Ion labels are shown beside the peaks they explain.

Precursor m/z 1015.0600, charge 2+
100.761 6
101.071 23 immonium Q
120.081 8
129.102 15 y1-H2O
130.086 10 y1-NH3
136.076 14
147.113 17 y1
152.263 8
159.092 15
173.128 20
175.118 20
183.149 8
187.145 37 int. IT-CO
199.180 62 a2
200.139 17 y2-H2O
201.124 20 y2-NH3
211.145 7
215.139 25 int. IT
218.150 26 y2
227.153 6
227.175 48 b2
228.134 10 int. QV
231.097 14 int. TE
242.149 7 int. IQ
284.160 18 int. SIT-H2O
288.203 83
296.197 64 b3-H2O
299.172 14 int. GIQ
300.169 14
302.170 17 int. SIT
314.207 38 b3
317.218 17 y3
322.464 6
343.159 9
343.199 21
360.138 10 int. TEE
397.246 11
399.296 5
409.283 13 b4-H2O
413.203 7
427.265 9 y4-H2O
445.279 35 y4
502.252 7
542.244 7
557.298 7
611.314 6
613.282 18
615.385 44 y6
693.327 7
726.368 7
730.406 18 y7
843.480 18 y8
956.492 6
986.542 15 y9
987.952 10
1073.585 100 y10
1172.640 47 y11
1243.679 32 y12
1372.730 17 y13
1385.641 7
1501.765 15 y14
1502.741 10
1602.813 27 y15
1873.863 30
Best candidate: LISITEEAVSE(+14.02)LDGIQVAK
Posterior probability: 0.90
PTMs: methylation on E11 | Formula: C89H153N21O32 | Calculated mass: 2028.0991 Da | Precursor error: +3.2 ppm | Bond coverage: 16 of 18 | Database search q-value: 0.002 | Protein's organism: Bacillus subtilis | Measured neutral mass: 2028.105 Da | Residues the ladder does not order: G14-I15

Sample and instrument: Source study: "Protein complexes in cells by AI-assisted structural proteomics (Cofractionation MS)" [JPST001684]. The origin of the sample is Bacillus subtilis subsp. subtilis str. 168. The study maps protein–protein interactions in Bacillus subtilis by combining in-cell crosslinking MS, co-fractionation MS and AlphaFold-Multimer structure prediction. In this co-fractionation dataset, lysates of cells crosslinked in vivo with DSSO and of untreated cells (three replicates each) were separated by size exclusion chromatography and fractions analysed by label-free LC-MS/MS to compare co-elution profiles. Enzyme: trypsin. Mass spectrometer: Q Exactive.